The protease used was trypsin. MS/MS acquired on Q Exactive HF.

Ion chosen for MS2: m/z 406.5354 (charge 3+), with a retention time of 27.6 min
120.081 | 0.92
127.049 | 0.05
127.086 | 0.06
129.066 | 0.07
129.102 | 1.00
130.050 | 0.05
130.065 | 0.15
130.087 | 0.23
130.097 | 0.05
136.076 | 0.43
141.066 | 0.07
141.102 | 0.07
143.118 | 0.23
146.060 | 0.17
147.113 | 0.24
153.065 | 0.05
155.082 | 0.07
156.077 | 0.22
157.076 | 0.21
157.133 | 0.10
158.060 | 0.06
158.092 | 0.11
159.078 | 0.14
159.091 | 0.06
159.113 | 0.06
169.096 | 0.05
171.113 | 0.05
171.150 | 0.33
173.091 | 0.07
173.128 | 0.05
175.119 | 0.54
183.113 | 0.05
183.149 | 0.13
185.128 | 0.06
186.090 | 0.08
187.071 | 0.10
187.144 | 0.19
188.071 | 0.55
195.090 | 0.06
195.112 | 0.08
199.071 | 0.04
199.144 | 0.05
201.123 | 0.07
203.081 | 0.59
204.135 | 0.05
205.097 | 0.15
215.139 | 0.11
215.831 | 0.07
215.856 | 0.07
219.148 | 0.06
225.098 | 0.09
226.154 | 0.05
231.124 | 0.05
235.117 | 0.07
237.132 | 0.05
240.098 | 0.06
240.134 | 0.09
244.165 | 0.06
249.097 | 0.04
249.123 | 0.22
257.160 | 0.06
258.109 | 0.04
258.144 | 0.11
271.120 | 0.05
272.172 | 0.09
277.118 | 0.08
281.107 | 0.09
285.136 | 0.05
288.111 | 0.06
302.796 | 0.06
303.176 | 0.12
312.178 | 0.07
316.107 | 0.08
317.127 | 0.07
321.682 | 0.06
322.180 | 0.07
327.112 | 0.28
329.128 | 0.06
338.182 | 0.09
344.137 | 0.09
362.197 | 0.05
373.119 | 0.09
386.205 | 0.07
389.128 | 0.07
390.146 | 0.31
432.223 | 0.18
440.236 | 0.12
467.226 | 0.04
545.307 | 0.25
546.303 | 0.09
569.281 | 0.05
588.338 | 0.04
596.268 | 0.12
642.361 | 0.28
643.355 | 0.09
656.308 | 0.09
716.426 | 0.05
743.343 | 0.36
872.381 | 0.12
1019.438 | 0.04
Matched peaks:
Imm-F 120.081
y1 175.119
y6 743.343
a2 171.150
y7 872.381
y3 440.236
y1-NH3 158.092
y5 656.308
y2 312.178
b2 199.144
y4 569.281
y8 1019.438
Putative IDs: {"VVFESSEQHR": "99%"}
Calculated mass: 1216.5836 Da; Precursor mass error: +0.6 ppm; Cleavages seen: 8 of 9; Observed mass: 1216.584 Da